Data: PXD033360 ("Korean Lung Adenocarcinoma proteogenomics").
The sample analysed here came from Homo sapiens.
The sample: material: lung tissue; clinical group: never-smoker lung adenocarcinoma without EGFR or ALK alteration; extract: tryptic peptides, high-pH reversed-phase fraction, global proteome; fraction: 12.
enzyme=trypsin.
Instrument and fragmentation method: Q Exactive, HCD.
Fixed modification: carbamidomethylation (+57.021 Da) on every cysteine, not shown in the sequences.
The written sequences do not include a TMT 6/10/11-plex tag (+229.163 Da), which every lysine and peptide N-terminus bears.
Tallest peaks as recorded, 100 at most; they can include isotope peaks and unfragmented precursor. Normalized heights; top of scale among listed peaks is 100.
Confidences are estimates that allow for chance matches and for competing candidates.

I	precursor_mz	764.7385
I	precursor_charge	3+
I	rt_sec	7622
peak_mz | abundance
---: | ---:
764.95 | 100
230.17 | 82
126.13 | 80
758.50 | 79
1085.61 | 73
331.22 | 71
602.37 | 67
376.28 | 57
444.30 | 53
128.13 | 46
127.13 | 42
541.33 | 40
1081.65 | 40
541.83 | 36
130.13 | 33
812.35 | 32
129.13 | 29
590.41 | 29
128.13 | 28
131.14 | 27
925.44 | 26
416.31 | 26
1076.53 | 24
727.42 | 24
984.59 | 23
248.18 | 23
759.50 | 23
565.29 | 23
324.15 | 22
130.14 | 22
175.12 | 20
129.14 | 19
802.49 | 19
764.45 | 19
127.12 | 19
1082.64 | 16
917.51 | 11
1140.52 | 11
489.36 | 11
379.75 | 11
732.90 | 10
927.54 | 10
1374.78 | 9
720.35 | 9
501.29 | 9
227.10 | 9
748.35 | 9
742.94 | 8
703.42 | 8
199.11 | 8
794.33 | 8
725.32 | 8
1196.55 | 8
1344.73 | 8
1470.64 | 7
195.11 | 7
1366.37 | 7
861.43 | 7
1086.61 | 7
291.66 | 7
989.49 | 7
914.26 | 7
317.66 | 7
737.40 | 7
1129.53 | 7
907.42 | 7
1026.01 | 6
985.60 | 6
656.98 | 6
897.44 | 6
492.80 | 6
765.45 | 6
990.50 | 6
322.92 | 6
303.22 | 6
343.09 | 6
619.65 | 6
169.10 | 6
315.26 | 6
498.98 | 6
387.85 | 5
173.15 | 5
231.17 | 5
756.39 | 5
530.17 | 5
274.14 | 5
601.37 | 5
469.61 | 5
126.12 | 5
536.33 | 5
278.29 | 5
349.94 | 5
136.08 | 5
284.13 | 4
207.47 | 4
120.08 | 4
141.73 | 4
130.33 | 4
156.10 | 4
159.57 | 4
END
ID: TSM[+15.9949]CSIQSAPPEPATLK
P(correct): 0.99
Calculated monoisotopic mass: 2291.1907 Da
Mass error: +1.3 ppm
Intensity explained: 60%
Cleavages seen: 12 of 16
Protein: Calpastatin (CAST, P20810)
Residues: 410-426
Organism: Homo sapiens
Observed mass: 2291.194 Da
Stretches of unproven order: S2-M3, Q7-S8, P11-E12, P13-A14
Explained peaks: 230.17 = cleaved tag, 126.13 = reporter ion, 758.50 = y5, 331.22 = b1, 376.28 = y1, 128.13 = reporter ion, 127.13 = reporter ion, 541.33 = y8^2, 1081.65 = y8, 541.83 = y8^2 isotope, 130.13 = reporter ion, 812.35 = b5, 129.13 = reporter ion, 590.41 = y3, 128.13 = reporter ion, 131.14 = reporter ion, 925.44 = b6, 1076.53 = b8-CH4SO, 984.59 = y7, 759.50 = y5 isotope, 565.29 = b3, 324.15 = PPE internal, 130.14 = reporter ion, 129.14 = reporter ion, 127.12 = reporter ion, 1082.64 = y8 isotope, 1140.52 = b8, 489.36 = y2, 379.75 = y5^2, 501.29 = b3-CH4SO, 748.35 = b5-CH4SO, 794.33 = b5-H2O, 725.32 = b4, 861.43 = b6-CH4SO, 989.49 = b7-CH4SO, 907.42 = b6-H2O, 985.60 = y7 isotope, 897.44 = a6, 492.80 = y7^2, 990.50 = b7-CH4SO isotope, 303.22 = a1, 231.17 = cleaved tag isotope, 126.12 = reporter ion